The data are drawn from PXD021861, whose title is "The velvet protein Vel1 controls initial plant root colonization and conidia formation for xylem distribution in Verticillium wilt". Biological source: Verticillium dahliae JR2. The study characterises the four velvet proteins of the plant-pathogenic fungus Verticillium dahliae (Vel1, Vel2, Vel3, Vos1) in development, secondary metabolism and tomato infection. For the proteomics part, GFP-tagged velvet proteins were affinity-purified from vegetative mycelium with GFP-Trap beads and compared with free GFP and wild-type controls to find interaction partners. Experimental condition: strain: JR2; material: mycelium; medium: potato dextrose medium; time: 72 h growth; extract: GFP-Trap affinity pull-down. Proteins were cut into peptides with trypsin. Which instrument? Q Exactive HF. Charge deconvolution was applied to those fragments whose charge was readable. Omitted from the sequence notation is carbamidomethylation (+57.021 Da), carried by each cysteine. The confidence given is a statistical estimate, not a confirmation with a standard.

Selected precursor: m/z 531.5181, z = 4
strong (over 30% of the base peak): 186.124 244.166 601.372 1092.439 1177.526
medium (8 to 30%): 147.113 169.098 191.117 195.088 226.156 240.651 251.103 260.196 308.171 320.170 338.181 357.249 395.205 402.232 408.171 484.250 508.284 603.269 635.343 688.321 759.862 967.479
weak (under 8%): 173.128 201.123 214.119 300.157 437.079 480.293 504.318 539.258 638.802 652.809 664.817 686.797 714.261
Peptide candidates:
1) SLHGLPGDYNLVALDYLPK + a calcium ion in place of two protons (+37.947 Da) (site open), 90%
Assignments: 147.113: y1, 244.166: y2, 357.249: y3, 635.343: y5, 759.862: y13++, 201.123: b2, 338.181: b3, 395.205: b4, 508.284: b5, 408.171: b8++, 1092.439: b10, 603.269: b11++, 652.809: b12++, 688.321: b13++, 226.156: y2-H2O, 320.170: b3-H2O, 173.128: a2, 480.293: a5, 195.088: internal HG, 300.157: internal ALD, 308.171: internal LHG